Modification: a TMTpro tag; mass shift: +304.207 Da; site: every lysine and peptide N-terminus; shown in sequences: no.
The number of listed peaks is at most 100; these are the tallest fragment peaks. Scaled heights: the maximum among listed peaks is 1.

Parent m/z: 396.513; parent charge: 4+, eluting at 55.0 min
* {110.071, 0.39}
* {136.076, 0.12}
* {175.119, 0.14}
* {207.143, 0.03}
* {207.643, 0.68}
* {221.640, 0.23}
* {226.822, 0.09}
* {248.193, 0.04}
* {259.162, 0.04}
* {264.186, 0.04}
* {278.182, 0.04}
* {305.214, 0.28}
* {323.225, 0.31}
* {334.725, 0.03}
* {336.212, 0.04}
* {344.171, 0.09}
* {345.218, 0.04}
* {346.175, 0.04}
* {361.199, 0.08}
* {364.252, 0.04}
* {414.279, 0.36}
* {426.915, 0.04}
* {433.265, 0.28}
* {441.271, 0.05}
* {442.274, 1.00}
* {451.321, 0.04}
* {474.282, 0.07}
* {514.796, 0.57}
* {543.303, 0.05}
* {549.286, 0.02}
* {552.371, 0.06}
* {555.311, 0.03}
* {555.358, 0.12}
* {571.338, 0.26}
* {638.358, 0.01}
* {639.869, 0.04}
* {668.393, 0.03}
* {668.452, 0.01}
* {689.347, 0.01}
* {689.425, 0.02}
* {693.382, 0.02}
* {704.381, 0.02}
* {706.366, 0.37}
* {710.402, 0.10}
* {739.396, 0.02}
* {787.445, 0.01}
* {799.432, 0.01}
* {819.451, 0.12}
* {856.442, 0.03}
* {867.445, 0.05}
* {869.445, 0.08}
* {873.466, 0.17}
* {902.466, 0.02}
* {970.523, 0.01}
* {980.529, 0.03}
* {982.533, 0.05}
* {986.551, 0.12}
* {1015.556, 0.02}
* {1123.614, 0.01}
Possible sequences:
1. HLIILHTK: almost certain, 98%
Elemental formula: C62[13C]14H129N15[15N]4O16 | Intensity explained: 37% | Cleavages seen: 6 of 7 | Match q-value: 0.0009 | Observed mass: 1582.023 Da
Labelled peaks:
442.274  b(1)
110.071  immonium H
414.279  a(1)
305.214  tag ion
221.640  b(1)^2
555.358  b(2)
552.371  y(2)
451.321  y(1)
278.182  b(2)^2
336.212  y(3)-H2O^2
345.218  y(3)^2
334.725  b(3)^2
689.425  y(3)

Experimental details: Proteins were cut into peptides with trypsin. Analysis was carried out on Orbitrap Fusion Lumos.